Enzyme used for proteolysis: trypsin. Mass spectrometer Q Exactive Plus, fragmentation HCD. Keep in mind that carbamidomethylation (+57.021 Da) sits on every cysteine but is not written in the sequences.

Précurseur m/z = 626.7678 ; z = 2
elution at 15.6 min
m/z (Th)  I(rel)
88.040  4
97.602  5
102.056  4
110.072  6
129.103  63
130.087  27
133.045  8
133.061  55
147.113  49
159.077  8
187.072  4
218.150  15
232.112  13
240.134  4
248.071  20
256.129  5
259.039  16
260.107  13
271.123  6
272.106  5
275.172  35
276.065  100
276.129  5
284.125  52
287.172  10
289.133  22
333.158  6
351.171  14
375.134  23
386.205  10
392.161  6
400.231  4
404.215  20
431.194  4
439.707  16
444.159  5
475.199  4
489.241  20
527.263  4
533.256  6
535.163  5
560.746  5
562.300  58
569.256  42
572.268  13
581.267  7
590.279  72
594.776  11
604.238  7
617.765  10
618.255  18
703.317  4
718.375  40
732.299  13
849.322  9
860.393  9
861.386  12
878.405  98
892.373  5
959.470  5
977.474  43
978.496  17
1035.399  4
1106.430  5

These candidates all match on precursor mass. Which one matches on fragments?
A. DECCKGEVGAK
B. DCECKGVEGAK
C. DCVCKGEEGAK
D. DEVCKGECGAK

DCVCKGEEGAK, labeled C.

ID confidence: 99%
Fragment matches:
m/z 147.113: y1
m/z 218.150: y2
m/z 275.172: y3
m/z 404.215: y4
m/z 533.256: y5
m/z 590.279: y6
m/z 718.375: y7
m/z 878.405: y8
m/z 439.707: y8(2+)
m/z 977.474: y9
m/z 489.241: y9(2+)
m/z 569.256: y10(2+)
m/z 276.065: b2
m/z 375.134: b3
m/z 535.163: b4
m/z 849.322: b7
m/z 1035.399: b9
m/z 1106.430: b10
m/z 129.103: y1-18
m/z 130.087: y1-17
m/z 386.205: y4-18
m/z 572.268: y6-18
m/z 860.393: y8-18
m/z 861.386: y8-17
m/z 431.194: y8-17(2+)
m/z 959.470: y9-18
m/z 560.746: y10-17(2+)
m/z 88.040: a1
m/z 248.071: a2
m/z 617.765: precursor-18(2+)
m/z 618.255: precursor-17(2+)
m/z 159.077: GE-28 internal
m/z 187.072: GE internal
m/z 232.112: CV-28 internal
m/z 260.107: CV internal
m/z 289.133: CK internal
m/z 475.199: CKGE internal
m/z 102.056: imm. E
m/z 133.045: imm. C(cam)